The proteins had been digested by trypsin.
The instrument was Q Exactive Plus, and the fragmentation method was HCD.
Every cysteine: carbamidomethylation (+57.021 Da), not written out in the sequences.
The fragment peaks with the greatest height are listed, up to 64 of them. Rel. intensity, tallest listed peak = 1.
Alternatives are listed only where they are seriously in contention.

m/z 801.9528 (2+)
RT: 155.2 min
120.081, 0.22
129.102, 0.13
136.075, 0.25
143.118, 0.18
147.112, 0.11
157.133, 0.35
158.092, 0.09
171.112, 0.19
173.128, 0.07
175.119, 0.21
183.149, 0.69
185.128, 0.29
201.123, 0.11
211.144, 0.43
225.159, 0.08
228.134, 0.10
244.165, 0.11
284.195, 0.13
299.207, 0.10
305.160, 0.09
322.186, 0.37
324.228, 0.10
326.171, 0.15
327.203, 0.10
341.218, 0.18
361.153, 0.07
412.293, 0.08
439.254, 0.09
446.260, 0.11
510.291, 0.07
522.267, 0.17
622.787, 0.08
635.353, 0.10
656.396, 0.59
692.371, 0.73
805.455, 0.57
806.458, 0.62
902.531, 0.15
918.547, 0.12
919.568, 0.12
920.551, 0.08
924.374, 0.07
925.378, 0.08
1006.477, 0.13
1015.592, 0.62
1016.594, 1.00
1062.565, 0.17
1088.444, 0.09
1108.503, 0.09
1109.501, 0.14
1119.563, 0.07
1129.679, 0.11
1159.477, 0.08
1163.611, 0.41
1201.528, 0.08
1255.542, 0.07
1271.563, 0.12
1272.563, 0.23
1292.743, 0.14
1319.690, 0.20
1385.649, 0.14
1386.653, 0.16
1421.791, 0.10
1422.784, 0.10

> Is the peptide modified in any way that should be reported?
No modifications to list.

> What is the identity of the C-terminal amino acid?
Lysine, written K.

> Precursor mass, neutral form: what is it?
1601.891 Da, calculated as (m/z − 1.00728) × 2.

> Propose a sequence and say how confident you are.
GLIGVTCVFPIDLAK - very high

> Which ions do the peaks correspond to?
656.396: y6; 1163.611: y10; 120.081: F immonium; 1319.690: y12; 171.112: b2; 143.118: a2; 341.218: b4; 1062.565: y9; 326.171: PID internal; 902.531: y8; 129.102: y1-H2O; 284.195: b3; 201.123: y2-NH3; 446.260: y4; 147.112: y1; 439.254: PIDL internal; 510.291: PIDLA internal; 361.153: VTC internal

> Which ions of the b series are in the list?
b2, b3 and b4.